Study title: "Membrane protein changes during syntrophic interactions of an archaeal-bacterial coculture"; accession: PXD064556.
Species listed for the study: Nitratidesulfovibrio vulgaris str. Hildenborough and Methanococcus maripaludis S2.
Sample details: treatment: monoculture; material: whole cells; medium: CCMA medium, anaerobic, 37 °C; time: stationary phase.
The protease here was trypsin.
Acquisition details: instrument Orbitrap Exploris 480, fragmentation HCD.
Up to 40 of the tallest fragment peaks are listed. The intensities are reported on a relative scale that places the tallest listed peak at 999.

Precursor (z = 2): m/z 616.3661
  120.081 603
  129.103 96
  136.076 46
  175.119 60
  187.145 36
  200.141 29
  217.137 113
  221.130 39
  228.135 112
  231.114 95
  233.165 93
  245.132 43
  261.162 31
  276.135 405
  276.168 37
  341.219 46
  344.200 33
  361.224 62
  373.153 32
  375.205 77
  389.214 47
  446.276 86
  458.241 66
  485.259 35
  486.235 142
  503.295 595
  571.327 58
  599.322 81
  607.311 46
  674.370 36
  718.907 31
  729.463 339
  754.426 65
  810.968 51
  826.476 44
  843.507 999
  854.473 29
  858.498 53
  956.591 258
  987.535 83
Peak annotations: immonium F (120.081); y1 (175.119); IN-CO internal (200.141); IN internal (228.135); FI-CO internal (233.165); FI internal (261.162); b3 (276.135); y2 (276.168); INI internal (341.219); FIN internal (375.205); y4 (446.276); b5-NH3 (486.235); y5 (503.295); b6-NH3 (599.322); y7 (729.463); y8-NH3 (826.476); y8 (843.507); y9 (956.591)
Potential peptides:
  GAFINILGGITR (near certain)
Intensity explained: 77%; Cleavages seen: 7 of 11; Organism: Methanococcus maripaludis; Neutral mass: 1230.718 Da; Order taken from the database: G1-F3, G9-I10